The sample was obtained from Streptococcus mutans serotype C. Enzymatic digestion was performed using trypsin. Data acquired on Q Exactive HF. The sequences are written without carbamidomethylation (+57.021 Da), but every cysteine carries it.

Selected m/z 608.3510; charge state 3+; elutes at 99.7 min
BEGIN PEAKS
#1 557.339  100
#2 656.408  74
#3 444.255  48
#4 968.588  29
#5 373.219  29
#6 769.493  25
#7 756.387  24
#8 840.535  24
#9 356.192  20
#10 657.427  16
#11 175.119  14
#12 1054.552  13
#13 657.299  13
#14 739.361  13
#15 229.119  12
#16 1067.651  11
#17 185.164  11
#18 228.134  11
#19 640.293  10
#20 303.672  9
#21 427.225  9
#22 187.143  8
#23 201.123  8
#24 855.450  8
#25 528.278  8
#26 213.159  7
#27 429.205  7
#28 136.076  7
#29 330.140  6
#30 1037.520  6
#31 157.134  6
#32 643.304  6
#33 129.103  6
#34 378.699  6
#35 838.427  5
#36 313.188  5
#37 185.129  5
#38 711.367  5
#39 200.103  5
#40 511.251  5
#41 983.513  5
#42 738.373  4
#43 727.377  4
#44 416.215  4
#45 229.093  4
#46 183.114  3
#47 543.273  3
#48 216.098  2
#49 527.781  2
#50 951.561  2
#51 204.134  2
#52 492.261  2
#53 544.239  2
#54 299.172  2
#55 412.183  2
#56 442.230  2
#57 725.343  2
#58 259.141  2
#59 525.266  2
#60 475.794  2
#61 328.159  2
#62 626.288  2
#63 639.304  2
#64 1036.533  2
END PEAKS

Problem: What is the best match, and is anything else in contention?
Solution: IDVTNNVVQALVIAPTR
Reliability: very strong

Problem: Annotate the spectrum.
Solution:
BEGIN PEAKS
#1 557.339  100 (y5)
#2 656.408  74 (y6)
#3 444.255  48 (y4)
#4 968.588  29 (y9)
#5 373.219  29 (y3)
#6 769.493  25 (y7)
#7 756.387  24 (b7)
#8 840.535  24 (y8)
#9 356.192  20 (y3-NH3)
#10 657.427  16 (?)
#11 175.119  14 (y1)
#12 1054.552  13 (b10)
#13 657.299  13 (?)
#14 739.361  13 (b7-NH3)
#15 229.119  12 (b2)
#16 1067.651  11 (y10)
#17 185.164  11 (int LV-CO)
#18 228.134  11 (int VQ)
#19 640.293  10 (b6-NH3)
#20 303.672  9 (?)
#21 427.225  9 (y4-NH3)
#22 187.143  8 (?)
#23 201.123  8 (a2)
#24 855.450  8 (b8)
#25 528.278  8 (?)
#26 213.159  7 (int LV)
#27 429.205  7 (int VTNN)
#28 136.076  7 (?)
#29 330.140  6 (int TNN)
#30 1037.520  6 (b10-NH3)
#31 157.134  6 (int AL-CO)
#32 643.304  6 (?)
#33 129.103  6 (?)
#34 378.699  6 (?)
#35 838.427  5 (b8-NH3)
#36 313.188  5 (int NVV)
#37 185.129  5 (int AL)
#38 711.367  5 (?)
#39 200.103  5 (int QA)
#40 511.251  5 (?)
#41 983.513  5 (b9)
#42 738.373  4 (b7-H2O)
#43 727.377  4 (?)
#44 416.215  4 (?)
#45 229.093  4 (int NN)
#46 183.114  3 (?)
#47 543.273  3 (b5)
#48 216.098  2 (int TN)
#49 527.781  2 (?)
#50 951.561  2 (y9-NH3)
#51 204.134  2 (?)
#52 492.261  2 (?)
#53 544.239  2 (?)
#54 299.172  2 (int VQA)
#55 412.183  2 (?)
#56 442.230  2 (?)
#57 725.343  2 (?)
#58 259.141  2 (y2-NH3)
#59 525.266  2 (b5-H2O)
#60 475.794  2 (y9-H2O 2+)
#61 328.159  2 (int NNV)
#62 626.288  2 (?)
#63 639.304  2 (b6-H2O)
#64 1036.533  2 (b10-H2O)
END PEAKS

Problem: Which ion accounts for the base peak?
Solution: The peak at m/z 557.339 is y5: the last 5 residues (IAPTR), charge 1+.

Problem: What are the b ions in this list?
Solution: b2, b5, b7, b8, b9 and b10.

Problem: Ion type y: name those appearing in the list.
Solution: y1, y3, y4, y5, y6, y7, y8, y9 and y10.